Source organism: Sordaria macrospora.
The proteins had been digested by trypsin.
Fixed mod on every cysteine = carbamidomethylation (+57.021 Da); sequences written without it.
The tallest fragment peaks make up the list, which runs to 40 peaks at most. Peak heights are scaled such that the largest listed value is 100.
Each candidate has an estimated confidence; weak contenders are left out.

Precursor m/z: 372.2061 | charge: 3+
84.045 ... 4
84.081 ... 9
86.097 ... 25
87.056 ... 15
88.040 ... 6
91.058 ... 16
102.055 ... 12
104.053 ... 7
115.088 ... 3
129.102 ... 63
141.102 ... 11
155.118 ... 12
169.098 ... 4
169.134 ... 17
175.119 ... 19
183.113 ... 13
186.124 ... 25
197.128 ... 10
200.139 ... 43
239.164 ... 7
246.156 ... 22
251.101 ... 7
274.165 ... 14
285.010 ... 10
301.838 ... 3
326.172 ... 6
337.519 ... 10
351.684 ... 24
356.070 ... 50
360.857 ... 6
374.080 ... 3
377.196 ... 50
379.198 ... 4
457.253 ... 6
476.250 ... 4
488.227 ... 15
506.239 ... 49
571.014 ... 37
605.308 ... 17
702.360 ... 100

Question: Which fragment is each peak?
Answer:
E-H2O immonium: 84.045
K-NH3 immonium: 84.081
L/I immonium: 86.097
a1: 87.056
E immonium: 102.055
M immonium: 104.053
internal-PV-CO: 169.134
y1: 175.119
internal-GK: 186.124
internal-PV: 197.128
a2: 200.139
y2: 246.156
internal-PVE: 326.172
y6++: 351.684
y3: 377.196
y4-H2O: 488.227
y4: 506.239
y5: 605.308
y6: 702.360

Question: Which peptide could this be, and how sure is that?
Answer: NLGKPVEMAR, probability 99%

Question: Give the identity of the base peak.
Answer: What appears at m/z 702.360 is y6, namely the last 6 residues (PVEMAR), charge 1+.